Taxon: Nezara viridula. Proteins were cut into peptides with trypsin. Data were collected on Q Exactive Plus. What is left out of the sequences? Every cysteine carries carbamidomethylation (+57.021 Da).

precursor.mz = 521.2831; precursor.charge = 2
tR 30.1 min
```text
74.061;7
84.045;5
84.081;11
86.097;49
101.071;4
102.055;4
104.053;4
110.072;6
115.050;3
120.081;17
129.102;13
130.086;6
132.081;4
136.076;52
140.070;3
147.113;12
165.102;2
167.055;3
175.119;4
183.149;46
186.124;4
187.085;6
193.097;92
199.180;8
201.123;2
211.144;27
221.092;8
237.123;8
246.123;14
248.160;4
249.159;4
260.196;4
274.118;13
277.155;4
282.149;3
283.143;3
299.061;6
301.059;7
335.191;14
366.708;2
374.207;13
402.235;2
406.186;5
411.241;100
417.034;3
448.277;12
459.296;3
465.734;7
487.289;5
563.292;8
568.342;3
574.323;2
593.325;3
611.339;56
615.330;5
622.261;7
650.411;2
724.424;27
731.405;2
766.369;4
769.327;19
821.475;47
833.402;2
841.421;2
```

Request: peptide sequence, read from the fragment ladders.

Neutral precursor mass: 1040.552 Da, from m/z 521.2831 at charge 2+.

y series read C-terminus first; origin at water plus a proton (19.018):
y1 147.113: +128.095 = K
y2 248.160: +101.047 = T
y3 335.191: +87.031 = S
y4 448.277: +113.086 = L/I
y5 611.339: +163.062 = Y
y6 724.424: +113.085 = L/I
y7 821.475: +97.051 = P
Difference between MH+ and the last y ion: 220.08 = a gap that may be G + Y (this step gives no order)

These singly charged ions give only part of the sequence: [220.08 Da]PLYLSTK. Mass does not tell L from I, so L stands for either.

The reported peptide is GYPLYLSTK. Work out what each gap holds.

GY accounts for the 220.08 gap (calc. 220.085).
Whole peptide: calculated 1040.554 Da, measured 1040.552.

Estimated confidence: near certain
Fragment annotation: y1 at 147.113; y2 at 248.160; y3 at 335.191; y4 at 448.277; y5 at 611.339; y6 at 724.424; y7 at 821.475; y7++ at 411.241; b2 at 221.092; y1-H2O at 129.102; y1-NH3 at 130.086; y5-H2O at 593.325; y7-H2O++ at 402.235; a2 at 193.097; PL-CO internal at 183.149; LS internal at 201.123; PL internal at 211.144; LY-CO internal at 249.159; LY internal at 277.155; YPL internal at 374.207; PLYL internal at 487.289; PLYLS internal at 574.323; immonium T at 74.061; immonium K-NH3 at 84.081; immonium L/I at 86.097; immonium Y at 136.076